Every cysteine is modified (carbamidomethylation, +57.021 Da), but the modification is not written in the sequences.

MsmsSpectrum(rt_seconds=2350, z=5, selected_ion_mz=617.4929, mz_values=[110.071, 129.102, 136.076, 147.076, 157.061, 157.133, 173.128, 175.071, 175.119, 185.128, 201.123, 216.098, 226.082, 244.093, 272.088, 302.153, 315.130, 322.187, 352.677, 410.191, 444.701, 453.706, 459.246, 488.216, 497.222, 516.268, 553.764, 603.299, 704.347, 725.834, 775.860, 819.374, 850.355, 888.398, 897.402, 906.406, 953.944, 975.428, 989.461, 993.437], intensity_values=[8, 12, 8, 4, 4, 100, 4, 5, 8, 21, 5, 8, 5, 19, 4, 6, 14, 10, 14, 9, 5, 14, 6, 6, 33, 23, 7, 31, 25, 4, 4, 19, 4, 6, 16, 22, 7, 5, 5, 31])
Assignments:
y(1): 175.119
y(2): 322.187
y(3): 459.246
y(4): 516.268
y(5): 603.299
y(5)(2+): 302.153
y(6): 704.347
y(6)(2+): 352.677
y(7): 819.374
y(7)(2+): 410.191
y(8): 906.406
y(8)(2+): 453.706
y(9): 993.437
y(9)(2+): 497.222
y(10)(2+): 553.764
b(2): 185.128
b(16)(2+): 953.944
b(17)(2+): 989.461
y(8)-18: 888.398
y(8)-18(2+): 444.701
y(9)-18: 975.428
y(9)-18(2+): 488.216
a(2): 157.133
internal-SS-28: 147.076
internal-SS-18: 157.061
internal-SL-28: 173.128
internal-SS: 175.071
internal-SL: 201.123
internal-NE-28: 216.098
internal-NE-18: 226.082
internal-NE: 244.093
internal-NEA: 315.130
imm(H): 110.071
imm(Y): 136.076
Plausible peptides:
1. AINEAYKEDYHKSLEDALSSDTSGHFR (0.90)
Mods: none
Calculated mass: 3082.4268 Da
Precursor error: +0.4 ppm
Explained intensity: 92%
Backbone bonds with an ion: 12 of 26
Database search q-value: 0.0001
Protein: Annexin A6 (ANXA6, P08133)
Measured neutral mass: 3082.428 Da
Order not fixed by the main ion series: A1-I2, N3-D16

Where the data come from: Derived from Homo sapiens. Sample conditions: material: right atrium biopsy; clinical group: mitral valve regurgitation; fraction: 2. The peptides result from digestion with trypsin. MS/MS on Q Exactive, fragmentation by HCD.